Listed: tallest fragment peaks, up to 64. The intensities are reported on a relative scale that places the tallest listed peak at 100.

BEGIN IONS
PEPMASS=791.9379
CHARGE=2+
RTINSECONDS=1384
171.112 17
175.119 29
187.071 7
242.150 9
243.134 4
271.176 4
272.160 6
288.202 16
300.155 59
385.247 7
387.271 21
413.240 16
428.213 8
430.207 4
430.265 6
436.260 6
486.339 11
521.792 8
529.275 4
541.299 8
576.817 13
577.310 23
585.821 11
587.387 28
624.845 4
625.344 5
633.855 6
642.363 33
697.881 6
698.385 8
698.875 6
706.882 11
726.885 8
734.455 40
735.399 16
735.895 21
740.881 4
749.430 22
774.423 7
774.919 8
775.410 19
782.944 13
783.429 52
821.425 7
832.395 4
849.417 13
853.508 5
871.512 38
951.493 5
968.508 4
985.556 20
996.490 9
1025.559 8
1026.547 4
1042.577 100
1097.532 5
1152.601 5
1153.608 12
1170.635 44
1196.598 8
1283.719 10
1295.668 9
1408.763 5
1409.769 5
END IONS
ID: LGELQGNHFTVVLR (very high)
Calculated monoisotopic mass: 1581.8627 Da
Intensity explained: 86%
Protein match: Pseudouridylate synthase 7 homolog (PUS7, Q96PZ0)
Position in protein: 337-350
Protein's organism: Homo sapiens
Observed mass: 1581.861 Da
Residues the ladder does not order: none
Explained peaks:
| m/z | ion |
|---|---|
| 175.119 | y(1) |
| 288.202 | y(2) |
| 387.271 | y(3) |
| 486.339 | y(4) |
| 587.387 | y(5) |
| 734.455 | y(6) |
| 871.512 | y(7) |
| 436.260 | y(7)(2+) |
| 985.556 | y(8) |
| 1042.577 | y(9) |
| 521.792 | y(9)(2+) |
| 1170.635 | y(10) |
| 585.821 | y(10)(2+) |
| 1283.719 | y(11) |
| 642.363 | y(11)(2+) |
| 706.882 | y(12)(2+) |
| 735.399 | y(13)(2+) |
| 171.112 | b(2) |
| 300.155 | b(3) |
| 413.240 | b(4) |
| 541.299 | b(5) |
| 849.417 | b(8) |
| 996.490 | b(9) |
| 1097.532 | b(10) |
| 1196.598 | b(11) |
| 1295.668 | b(12) |
| 1408.763 | b(13) |
| 271.176 | y(2)-17 |
| 853.508 | y(7)-18 |
| 1025.559 | y(9)-17 |
| 1153.608 | y(10)-17 |
| 576.817 | y(10)-18(2+) |
| 577.310 | y(10)-17(2+) |
| 633.855 | y(11)-17(2+) |
| 697.881 | y(12)-18(2+) |
| 726.885 | y(13)-17(2+) |
| 832.395 | b(8)-17 |
| 272.160 | a(3) |
| 821.425 | a(8) |
| 783.429 | parent-17(2+) |
| 187.071 | internal GE |
| 242.150 | internal LQ |
| 243.134 | internal EL |
| 428.213 | internal GELQ |
| 698.385 | y(12)-18(2+)+i |
| 735.895 | y(13)(2+)+i |
| 1409.769 | b(13)+i |

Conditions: The sample analysed here came from Homo sapiens. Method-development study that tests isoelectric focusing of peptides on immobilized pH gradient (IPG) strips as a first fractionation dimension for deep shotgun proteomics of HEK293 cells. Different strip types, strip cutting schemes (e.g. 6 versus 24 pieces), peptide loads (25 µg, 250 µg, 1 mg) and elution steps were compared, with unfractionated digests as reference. Sample conditions: run type: fraction series; strain: HEK293; material: cells; fraction: 16. enzyme=trypsin. Acquired with HCD fragmentation.